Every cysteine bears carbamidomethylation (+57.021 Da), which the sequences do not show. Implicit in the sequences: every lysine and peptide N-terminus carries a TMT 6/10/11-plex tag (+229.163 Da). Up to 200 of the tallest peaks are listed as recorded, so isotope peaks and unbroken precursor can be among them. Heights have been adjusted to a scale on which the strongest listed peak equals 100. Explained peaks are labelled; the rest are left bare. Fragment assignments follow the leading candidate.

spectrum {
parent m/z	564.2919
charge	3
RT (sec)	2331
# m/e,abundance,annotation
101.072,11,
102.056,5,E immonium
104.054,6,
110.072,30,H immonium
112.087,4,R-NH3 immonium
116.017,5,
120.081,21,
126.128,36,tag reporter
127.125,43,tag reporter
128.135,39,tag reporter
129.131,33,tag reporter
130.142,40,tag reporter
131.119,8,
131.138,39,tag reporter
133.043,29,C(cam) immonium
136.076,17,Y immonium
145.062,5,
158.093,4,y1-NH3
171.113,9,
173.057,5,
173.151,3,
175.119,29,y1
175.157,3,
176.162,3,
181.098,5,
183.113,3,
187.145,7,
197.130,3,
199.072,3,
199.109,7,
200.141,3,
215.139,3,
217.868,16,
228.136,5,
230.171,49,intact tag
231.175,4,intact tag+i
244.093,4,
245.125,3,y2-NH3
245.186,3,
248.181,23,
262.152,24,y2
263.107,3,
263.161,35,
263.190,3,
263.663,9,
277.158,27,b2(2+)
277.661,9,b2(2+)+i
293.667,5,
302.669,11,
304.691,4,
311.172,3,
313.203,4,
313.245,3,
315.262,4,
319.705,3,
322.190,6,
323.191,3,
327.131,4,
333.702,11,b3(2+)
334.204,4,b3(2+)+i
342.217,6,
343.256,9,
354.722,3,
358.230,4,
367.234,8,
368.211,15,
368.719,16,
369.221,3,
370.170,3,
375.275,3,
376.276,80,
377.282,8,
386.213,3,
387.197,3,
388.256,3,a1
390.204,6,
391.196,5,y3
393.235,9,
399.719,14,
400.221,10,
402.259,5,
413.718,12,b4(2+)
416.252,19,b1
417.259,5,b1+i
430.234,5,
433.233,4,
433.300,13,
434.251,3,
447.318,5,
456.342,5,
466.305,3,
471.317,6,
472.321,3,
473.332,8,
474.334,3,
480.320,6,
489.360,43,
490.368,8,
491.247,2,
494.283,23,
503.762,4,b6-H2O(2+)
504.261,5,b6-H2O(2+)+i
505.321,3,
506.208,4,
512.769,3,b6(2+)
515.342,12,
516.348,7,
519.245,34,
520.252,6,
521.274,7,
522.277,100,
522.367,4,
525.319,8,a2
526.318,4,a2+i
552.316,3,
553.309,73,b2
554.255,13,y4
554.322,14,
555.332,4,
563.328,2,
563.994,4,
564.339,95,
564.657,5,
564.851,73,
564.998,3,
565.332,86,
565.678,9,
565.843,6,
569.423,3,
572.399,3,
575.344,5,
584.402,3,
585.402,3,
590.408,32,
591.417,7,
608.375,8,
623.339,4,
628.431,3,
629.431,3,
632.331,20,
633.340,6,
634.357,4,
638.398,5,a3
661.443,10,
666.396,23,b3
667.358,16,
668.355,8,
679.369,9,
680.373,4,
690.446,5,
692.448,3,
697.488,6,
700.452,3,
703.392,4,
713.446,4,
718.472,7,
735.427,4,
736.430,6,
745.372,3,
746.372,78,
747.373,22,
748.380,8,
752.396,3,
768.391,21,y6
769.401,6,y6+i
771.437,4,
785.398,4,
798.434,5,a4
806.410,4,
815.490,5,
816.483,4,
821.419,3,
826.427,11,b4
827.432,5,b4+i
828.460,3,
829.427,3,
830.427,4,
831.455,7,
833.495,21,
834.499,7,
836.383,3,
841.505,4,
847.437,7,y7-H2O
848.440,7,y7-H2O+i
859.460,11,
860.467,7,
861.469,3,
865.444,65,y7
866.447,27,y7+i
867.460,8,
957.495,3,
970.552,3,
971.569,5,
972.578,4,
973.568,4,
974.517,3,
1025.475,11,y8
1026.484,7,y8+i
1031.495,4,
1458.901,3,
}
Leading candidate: WHLCPTLYESR
How sure: 0.99
Modifications: only the fixed ones | Backbone bonds with an ion: 10 of 10 | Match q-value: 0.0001 | Organism: Rattus norvegicus | Measured neutral mass: 1689.854 Da | Residues the ladder does not order: none

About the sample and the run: The biological material was derived from Rattus norvegicus. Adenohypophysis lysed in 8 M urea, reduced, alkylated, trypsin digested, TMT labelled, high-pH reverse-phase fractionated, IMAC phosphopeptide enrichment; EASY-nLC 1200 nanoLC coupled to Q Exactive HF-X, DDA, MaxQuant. Proteins were proteolysed with trypsin. Acquired with HCD fragmentation.